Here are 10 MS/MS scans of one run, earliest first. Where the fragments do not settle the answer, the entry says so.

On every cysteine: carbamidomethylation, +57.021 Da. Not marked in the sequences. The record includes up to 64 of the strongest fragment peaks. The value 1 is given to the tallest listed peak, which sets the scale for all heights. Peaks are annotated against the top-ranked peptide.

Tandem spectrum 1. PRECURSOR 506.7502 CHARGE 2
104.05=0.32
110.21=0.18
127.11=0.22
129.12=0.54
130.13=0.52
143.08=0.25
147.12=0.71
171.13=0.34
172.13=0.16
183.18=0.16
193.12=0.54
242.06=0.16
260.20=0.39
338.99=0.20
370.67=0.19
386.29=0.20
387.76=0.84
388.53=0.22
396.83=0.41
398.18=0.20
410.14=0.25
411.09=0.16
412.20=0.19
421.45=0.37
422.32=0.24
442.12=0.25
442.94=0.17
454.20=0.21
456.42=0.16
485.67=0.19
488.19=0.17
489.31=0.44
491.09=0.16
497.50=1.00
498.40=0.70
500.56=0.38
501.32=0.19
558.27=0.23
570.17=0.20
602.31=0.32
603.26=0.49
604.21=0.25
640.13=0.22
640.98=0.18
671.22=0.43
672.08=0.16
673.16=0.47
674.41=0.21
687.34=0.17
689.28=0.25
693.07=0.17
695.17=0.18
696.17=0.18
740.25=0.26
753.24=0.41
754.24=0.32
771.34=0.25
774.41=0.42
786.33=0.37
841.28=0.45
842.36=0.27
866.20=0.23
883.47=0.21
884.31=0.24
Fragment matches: nothing assigned
Match: no reliable match

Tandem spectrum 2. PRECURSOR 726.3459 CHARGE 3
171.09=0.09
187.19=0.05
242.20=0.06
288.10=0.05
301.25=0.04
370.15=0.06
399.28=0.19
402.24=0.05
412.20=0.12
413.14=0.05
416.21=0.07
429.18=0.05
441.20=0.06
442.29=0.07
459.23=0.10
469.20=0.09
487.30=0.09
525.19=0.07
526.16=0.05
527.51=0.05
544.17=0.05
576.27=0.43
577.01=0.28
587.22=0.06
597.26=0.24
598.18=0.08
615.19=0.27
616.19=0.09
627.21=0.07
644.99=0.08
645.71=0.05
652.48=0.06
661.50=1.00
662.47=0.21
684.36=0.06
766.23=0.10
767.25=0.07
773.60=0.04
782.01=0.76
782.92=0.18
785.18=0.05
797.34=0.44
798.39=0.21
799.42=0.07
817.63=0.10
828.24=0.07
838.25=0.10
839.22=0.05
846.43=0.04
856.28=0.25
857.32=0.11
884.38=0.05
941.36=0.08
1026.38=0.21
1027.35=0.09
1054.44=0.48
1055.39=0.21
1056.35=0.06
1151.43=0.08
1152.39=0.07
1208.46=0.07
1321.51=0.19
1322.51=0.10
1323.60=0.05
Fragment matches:
* 399.28 = y9++
* 402.24 = y4
* 416.21 = b5
* 441.20 = y5-H2O
* 459.23 = y5
* 469.20 = b6-H2O
* 544.17 = b7
* 576.27 = y13++
* 587.22 = a8
* 597.26 = b8-H2O
* 598.18 = b8-H2O 13C
* 615.19 = b8
* 616.19 = b8 13C
* 627.21 = y7
* 661.50 = y15++
* 684.36 = y8
* 782.01 = y18++
* 785.18 = b10
* 797.34 = y9
* 798.39 = y9 13C
* 817.63 = y19++
* 838.25 = b11-H2O
* 839.22 = b11-H2O 13C
* 856.28 = b11
* 857.32 = b11 13C
* 884.38 = y10
* 941.36 = y11
* 1026.38 = b13
* 1027.35 = b13 13C
* 1054.44 = y12
* 1055.39 = y12 13C
* 1151.43 = y13
* 1152.39 = y13 13C
* 1208.46 = y14
* 1321.51 = y15
* 1322.51 = y15 13C
Match: GETGAAGAP[Oxidation]GAP[Oxidation]GPP[Oxidation]GSP[Oxidation]GPAGPTGK (40%)

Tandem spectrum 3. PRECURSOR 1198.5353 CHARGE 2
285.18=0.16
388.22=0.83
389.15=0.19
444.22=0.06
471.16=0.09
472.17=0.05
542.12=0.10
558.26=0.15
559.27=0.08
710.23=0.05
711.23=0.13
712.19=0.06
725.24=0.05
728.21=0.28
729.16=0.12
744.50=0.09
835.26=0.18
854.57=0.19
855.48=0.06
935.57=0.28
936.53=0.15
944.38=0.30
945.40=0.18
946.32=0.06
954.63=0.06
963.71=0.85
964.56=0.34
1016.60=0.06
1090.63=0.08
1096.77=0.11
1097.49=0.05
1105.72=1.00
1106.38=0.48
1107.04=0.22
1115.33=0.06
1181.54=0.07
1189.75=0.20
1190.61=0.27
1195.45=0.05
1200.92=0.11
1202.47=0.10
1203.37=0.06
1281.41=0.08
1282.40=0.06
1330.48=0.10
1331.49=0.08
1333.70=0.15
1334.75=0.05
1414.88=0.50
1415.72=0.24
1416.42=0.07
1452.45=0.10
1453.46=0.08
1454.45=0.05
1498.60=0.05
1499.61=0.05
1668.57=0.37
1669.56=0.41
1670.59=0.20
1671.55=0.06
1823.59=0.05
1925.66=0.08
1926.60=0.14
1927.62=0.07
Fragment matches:
* 388.22 = y4
* 389.15 = y4 13C
* 471.16 = b5
* 558.26 = y6
* 710.23 = b8-H2O
* 711.23 = b8-NH3
* 712.19 = b8-NH3 13C
* 728.21 = b8
* 729.16 = b8 13C
* 835.26 = y19++
* 944.38 = y10
* 945.40 = y10 13C
* 963.71 = y22++
* 1097.49 = y12-H2O
* 1105.72 = y25++
* 1106.38 = b13-NH3
* 1115.33 = y12
* 1189.75 = precursor-H2O++
* 1202.47 = y13
* 1203.37 = y13 13C
* 1281.41 = b15
* 1282.40 = b15 13C
* 1330.48 = y15
* 1331.49 = y15 13C
* 1452.45 = b17
* 1453.46 = b17 13C
* 1498.60 = y17
* 1499.61 = y17 13C
* 1668.57 = y19
* 1669.56 = y19 13C
Match: GEP[Oxidation]GNP[Oxidation]GSP[Oxidation]GPAGASGNP[Oxidation]GTDGIP[Oxidation]GAK (35%)

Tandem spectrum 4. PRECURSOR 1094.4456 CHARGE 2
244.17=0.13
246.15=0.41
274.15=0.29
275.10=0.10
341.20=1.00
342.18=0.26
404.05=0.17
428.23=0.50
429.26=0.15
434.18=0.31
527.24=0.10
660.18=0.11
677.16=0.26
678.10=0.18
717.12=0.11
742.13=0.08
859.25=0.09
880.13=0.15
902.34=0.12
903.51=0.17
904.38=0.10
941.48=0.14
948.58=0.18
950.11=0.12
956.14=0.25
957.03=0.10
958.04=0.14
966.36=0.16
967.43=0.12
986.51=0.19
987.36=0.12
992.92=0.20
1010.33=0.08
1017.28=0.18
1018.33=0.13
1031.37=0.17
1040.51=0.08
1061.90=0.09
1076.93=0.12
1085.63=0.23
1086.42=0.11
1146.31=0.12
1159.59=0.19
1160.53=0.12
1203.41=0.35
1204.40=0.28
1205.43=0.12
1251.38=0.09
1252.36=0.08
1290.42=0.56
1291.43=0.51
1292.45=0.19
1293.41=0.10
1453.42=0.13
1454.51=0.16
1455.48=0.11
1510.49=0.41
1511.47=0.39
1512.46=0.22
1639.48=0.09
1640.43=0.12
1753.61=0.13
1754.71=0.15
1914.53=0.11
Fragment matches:
* 244.17 = y2
* 246.15 = a2
* 274.15 = b2
* 341.20 = y3
* 428.23 = y4
* 429.26 = y4 13C
* 434.18 = b3
* 527.24 = y5
* 660.18 = b5-NH3
* 677.16 = b5
* 717.12 = b6-NH3
* 742.13 = y7
* 880.13 = b7-NH3
* 902.34 = y8
* 966.36 = b8-H2O
* 967.43 = b8-H2O 13C
* 1017.28 = y9
* 1018.33 = y9 13C
* 1146.31 = y10
* 1203.41 = y11
* 1204.40 = y11 13C
* 1290.42 = y12
* 1291.43 = y12 13C
* 1453.42 = y13
* 1510.49 = y14
* 1511.47 = y14 13C
* 1639.48 = y15
* 1753.61 = y16
* 1754.71 = y16 13C
Match: CICNEGYSGEDCSQVSPPK picked at isotope +1 (99%)
Mods: only the fixed ones
Elemental formula: C87H135N25O35S3
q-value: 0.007

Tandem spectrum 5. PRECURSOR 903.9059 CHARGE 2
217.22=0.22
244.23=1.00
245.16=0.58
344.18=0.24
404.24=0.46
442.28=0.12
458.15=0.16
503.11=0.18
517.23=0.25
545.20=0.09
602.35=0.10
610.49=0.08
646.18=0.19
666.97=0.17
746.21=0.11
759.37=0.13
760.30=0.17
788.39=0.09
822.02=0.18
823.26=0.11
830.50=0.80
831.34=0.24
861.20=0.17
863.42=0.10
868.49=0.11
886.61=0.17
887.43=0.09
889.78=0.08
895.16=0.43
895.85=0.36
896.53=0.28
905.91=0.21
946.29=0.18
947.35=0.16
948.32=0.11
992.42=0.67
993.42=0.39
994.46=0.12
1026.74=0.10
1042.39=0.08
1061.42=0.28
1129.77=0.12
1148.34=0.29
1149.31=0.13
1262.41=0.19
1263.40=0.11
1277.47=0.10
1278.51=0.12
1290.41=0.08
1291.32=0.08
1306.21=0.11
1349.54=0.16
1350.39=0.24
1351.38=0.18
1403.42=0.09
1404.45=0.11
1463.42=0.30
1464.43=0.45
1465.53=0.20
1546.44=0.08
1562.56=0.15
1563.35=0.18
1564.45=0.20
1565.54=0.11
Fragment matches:
* 217.22 = a2
* 244.23 = y2
* 344.18 = b3
* 404.24 = y3
* 458.15 = b4
* 517.23 = y4
* 545.20 = b5
* 646.18 = y5
* 746.21 = b7
* 760.30 = y6
* 830.50 = y15++
* 861.20 = b8
* 895.16 = precursor-H2O++
* 895.85 = precursor-NH3++
* 946.29 = y8
* 1061.42 = y9
* 1148.34 = y10
* 1149.31 = y10 13C
* 1262.41 = y11
* 1263.40 = y11 13C
* 1290.41 = b12
* 1291.32 = b12 13C
* 1349.54 = y12
* 1403.42 = b13
* 1463.42 = y13
* 1546.44 = b14-NH3
* 1562.56 = y14
Match: FPVNSNSN[Deamidated]GENELCPK (95%)
Mods: deamidation on N8
Elemental formula: C75H115N21O29S
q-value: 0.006

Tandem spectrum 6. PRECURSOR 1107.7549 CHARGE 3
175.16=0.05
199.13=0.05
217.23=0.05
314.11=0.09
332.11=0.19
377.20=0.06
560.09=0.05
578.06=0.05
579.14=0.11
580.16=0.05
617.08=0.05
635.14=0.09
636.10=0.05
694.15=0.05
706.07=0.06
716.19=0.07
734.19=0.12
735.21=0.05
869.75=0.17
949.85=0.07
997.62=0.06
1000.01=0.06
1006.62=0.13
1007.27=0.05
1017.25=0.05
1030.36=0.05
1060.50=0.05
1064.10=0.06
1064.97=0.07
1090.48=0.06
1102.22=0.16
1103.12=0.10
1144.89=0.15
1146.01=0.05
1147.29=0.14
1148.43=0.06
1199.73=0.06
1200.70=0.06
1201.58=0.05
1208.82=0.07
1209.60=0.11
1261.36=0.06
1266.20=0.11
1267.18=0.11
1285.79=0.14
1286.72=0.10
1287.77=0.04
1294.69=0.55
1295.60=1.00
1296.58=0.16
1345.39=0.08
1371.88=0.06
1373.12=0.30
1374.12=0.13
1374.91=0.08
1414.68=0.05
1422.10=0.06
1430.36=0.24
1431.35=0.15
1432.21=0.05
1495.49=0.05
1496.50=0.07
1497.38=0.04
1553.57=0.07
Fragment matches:
* 175.16 = y1
* 314.11 = b3-H2O
* 332.11 = b3
* 377.20 = y3
* 560.09 = b5-H2O
* 578.06 = b5
* 579.14 = y5
* 580.16 = y5 13C
* 617.08 = b6-H2O
* 635.14 = b6
* 694.15 = y6
* 716.19 = b7-H2O
* 734.19 = b7
* 735.21 = b7 13C
* 869.75 = y15++
* 949.85 = y16++
* 1006.62 = y17++
* 1017.25 = b10-NH3
* 1030.36 = b18++
* 1144.89 = y19++
* 1147.29 = y10
* 1148.43 = y10 13C
* 1266.20 = y21++
* 1294.69 = y22++
* 1371.88 = b24++
* 1430.36 = y25++
* 1495.49 = y26++
* 1553.57 = y27++
Match: DTDMDGVGDQCDNCPLEHN[Deamidated]PDQLDSDSDR (30%); else DTDMDGVGDQCDN[Deamidated]CPLEHNPDQLDSDSDR (20%); else DTDMDGVGDQCDNCPLEHNPDQ[Deamidated]LDSDSDR (15%); else DTDMDGVGDQ[Deamidated]CDNCPLEHNPDQLDSDSDR (15%)

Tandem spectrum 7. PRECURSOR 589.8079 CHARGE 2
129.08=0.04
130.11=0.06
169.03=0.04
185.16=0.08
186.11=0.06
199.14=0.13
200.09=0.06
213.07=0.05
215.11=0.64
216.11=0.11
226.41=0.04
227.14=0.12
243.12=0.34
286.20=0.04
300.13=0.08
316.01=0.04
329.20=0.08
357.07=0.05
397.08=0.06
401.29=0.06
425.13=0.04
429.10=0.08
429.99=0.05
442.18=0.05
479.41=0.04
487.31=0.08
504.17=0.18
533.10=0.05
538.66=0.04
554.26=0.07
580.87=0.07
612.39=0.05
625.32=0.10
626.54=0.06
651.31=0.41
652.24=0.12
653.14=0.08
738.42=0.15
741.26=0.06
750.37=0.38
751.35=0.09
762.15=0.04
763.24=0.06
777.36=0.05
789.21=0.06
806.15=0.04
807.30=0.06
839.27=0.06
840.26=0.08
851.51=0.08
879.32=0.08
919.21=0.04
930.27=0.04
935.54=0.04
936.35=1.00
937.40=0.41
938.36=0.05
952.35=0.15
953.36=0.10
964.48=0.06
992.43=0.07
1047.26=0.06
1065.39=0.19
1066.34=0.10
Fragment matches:
* 185.16 = y1
* 215.11 = a2
* 243.12 = b2
* 286.20 = y2
* 300.13 = b3
* 357.07 = y3
* 401.29 = a4
* 429.10 = b4
* 487.31 = y4-NH3
* 504.17 = y4
* 580.87 = precursor-H2O++
* 651.31 = y5
* 652.24 = y5 13C
* 750.37 = y6
* 751.35 = y6 13C
* 879.32 = y7
* 936.35 = y8
* 937.40 = y8 13C
* 1065.39 = y9
* 1066.34 = y9 13C
Match: LEGEVFFATR[Label:13C(6)15N(4)] (99%)
Mods: a heavy SILAC label on R10
Elemental formula: C48[13C]6H81N9[15N]4O16
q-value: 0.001

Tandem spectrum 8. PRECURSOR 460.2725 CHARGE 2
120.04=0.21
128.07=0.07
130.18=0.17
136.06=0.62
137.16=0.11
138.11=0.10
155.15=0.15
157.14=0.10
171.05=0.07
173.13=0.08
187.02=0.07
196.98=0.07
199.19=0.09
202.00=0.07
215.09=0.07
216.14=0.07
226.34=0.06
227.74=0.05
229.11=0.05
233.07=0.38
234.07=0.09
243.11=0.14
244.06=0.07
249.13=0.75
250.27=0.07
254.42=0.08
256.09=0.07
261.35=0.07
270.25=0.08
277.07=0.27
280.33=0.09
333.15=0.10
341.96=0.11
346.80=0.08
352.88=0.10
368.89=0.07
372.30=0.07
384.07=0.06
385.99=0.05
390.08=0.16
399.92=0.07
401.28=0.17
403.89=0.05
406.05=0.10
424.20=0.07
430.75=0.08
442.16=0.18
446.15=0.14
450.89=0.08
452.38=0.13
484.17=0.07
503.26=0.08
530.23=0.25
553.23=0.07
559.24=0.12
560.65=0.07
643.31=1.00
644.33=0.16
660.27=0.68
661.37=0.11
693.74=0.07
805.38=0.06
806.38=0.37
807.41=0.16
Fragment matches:
* 120.04 = immonium F
* 136.06 = immonium Y
* 155.15 = y1
* 249.13 = a2
* 277.07 = b2
* 372.30 = b3-H2O
* 390.08 = b3
* 401.28 = y3
* 530.23 = y4
* 643.31 = y5
* 644.33 = y5 13C
* 806.38 = y6
* 807.41 = y6 13C
Match: LYIEFVK[Label:13C(6)15N(2)] (99%)
Mods: a heavy SILAC label on K7
Elemental formula: C40[13C]6H70N6[15N]2O11
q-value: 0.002
Protein: Malectin (MLEC, A0A0B8S049)
Protein positions: 188-194

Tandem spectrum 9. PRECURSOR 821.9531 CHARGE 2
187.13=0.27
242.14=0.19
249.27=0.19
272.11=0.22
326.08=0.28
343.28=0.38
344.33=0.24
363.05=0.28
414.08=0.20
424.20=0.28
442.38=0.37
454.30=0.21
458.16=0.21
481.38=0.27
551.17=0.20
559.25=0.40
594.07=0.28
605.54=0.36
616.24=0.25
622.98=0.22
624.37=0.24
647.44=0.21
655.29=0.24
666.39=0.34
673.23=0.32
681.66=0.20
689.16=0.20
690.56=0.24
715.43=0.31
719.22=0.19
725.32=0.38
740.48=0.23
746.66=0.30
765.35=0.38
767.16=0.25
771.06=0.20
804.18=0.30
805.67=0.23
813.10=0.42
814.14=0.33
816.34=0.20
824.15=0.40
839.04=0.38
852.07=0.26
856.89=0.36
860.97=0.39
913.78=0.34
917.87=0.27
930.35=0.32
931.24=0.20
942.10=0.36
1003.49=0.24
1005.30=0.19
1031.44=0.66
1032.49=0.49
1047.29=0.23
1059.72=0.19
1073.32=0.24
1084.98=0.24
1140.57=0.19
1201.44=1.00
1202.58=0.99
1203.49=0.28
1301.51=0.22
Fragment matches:
* 242.14 = b3
* 272.11 = y2
* 343.28 = b4
* 414.08 = a5
* 424.20 = b5-H2O
* 442.38 = b5
* 454.30 = y4-H2O
* 481.38 = b6-H2O
* 559.25 = y5
* 616.24 = y6
* 715.43 = y7
* 813.10 = precursor-H2O++
* 816.34 = y8
* 930.35 = y9
* 931.24 = y9 13C
* 1031.44 = y10
* 1032.49 = y10 13C
* 1201.44 = y12
Match: GALTVGITNTVGSSISR[Label:13C(6)15N(4)] (99%)
Mods: a heavy SILAC label on R17
Elemental formula: C62[13C]6H121N17[15N]4O25
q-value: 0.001

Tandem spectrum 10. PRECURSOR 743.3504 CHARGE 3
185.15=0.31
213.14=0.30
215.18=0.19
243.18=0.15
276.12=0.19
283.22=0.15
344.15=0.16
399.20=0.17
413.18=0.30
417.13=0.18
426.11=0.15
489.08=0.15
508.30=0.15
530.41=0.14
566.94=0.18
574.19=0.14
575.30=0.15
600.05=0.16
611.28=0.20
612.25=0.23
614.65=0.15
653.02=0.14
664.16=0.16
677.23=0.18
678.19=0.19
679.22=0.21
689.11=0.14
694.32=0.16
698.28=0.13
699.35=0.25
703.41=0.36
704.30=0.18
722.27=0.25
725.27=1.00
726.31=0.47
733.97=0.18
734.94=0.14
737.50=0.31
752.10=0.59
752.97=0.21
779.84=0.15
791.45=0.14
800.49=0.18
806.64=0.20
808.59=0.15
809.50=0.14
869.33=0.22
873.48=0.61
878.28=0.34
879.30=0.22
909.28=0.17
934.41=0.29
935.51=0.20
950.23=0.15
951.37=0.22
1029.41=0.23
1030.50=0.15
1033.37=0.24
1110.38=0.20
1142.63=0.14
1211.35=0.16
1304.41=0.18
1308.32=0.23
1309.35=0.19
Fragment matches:
* 276.12 = y2
* 413.18 = y3
* 611.28 = b5
* 677.23 = y5
* 703.41 = y11++
* 725.27 = b6
* 726.31 = b6 13C
* 752.10 = y12++
* 950.23 = y7
* 951.37 = y15++
* 1110.38 = y8
* 1211.35 = y9
Match: IPDWVNPPPTCCLTYHEK picked at isotope +1 (99%)
Mods: only the fixed ones
Elemental formula: C100H147N25O29S2
Protein: C-C motif chemokine (A0A8D0X662)
Protein positions: 27-44

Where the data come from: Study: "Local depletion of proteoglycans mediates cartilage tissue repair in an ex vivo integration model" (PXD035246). This sample is of Sus scrofa domesticus origin. Sample details: material: articular cartilage explant; medium: SILAC DMEM with 10% dialyzed FBS, heavy arginine and lysine. Digestion of the proteins employed trypsin. The instrument in this experiment was Orbitrap Fusion Lumos; ions were fragmented by HCD. Expect fragment mass errors of up to 0.5 m/z.